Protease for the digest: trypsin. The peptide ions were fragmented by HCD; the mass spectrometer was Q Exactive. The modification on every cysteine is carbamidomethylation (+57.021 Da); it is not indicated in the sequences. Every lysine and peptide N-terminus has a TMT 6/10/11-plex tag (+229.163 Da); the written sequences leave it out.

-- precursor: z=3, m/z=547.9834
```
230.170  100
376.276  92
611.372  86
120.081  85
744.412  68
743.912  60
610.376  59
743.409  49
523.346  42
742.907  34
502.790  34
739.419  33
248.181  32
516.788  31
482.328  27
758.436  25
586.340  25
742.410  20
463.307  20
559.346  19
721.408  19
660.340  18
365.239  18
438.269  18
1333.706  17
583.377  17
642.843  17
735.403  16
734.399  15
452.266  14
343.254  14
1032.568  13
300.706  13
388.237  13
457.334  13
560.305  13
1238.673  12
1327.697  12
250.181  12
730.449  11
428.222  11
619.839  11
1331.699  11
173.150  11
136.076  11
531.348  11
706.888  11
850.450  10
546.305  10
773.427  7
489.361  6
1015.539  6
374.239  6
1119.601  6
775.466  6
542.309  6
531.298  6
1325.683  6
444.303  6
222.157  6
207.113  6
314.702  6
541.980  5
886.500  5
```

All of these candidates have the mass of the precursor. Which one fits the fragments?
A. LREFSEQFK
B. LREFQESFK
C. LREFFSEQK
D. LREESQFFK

Answer: B (LREFQESFK). Matching the b and y ions to the spectrum gives 9 for A, 14 for B, 6 for C and 7 for D.

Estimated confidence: confident
Fragment matches: 120.081: F immonium | 230.170: tag ion | 250.181: b2^2 | 314.702: b3^2 | 343.254: b1 | 376.276: y1 | 388.237: b4^2 | 452.266: b5^2 | 482.328: b2-NH3 | 516.788: b6^2 | 523.346: y2 | 541.980: prec-H2O^3 | 542.309: prec-NH3^3 | 560.305: b7^2 | 610.376: y3 | 611.372: b3-NH3 | 721.408: y4-H2O | 739.419: y4 | 758.436: b4-NH3 | 775.466: b4 | 850.450: y5-NH3 | 886.500: b5-NH3 | 1015.539: b6-NH3 | 1032.568: b6 | 1119.601: b7